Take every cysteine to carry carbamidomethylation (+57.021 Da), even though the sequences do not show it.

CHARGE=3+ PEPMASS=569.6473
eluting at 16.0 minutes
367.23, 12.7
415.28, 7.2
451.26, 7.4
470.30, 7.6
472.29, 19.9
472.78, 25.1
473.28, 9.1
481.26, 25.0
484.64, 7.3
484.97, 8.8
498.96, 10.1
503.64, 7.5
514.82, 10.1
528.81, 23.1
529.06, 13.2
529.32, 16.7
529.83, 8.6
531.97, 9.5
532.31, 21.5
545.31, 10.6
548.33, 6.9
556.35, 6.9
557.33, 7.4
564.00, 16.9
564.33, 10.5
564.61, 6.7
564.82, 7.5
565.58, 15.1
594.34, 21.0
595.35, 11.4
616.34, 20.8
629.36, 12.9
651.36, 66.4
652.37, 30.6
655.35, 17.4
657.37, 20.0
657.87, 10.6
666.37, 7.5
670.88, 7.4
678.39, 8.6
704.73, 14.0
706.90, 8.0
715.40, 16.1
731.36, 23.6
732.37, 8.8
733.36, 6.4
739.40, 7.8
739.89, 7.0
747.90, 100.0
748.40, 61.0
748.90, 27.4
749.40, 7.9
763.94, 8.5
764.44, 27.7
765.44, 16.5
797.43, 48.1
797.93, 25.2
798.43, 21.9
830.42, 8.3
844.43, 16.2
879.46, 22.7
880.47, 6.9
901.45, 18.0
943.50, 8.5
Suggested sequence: IVGKKCAADLGLNKGY (99%)
Chemical formula: C75H127N21O22S; Monoisotopic mass: 1705.9185 Da; Explained intensity: 45%; Bond coverage: 9 of 15; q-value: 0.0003; Taxon: Homo sapiens; Cleavage: one end was not made by the enzyme; Stretches of unproven order: G3-K4, K5-A8, K14-Y16
Assigned peaks: 747.90: y14++, 651.36: y6, 797.43: y15++, 652.37: y6 13C, 764.44: y7, 481.26: y4, 528.81: b10++, 879.46: y8, 594.34: y5, 472.29: b9++, 655.35: y12++, 564.00: p-H2O+++, 765.44: y7 13C, 367.23: y3, 943.50: b9, 670.88: b13++, 557.33: b11++, 548.33: b11-H2O++, 880.47: y8 13C

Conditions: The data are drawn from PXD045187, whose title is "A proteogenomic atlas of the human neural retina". Biological source: Homo sapiens. Experimental condition: material: neural retina; clinical group: healthy (no visual impairment). Digestion was done with chymotrypsin. The spectra were recorded on timsTOF Pro 2. Fragment tolerance: 0.5 m/z.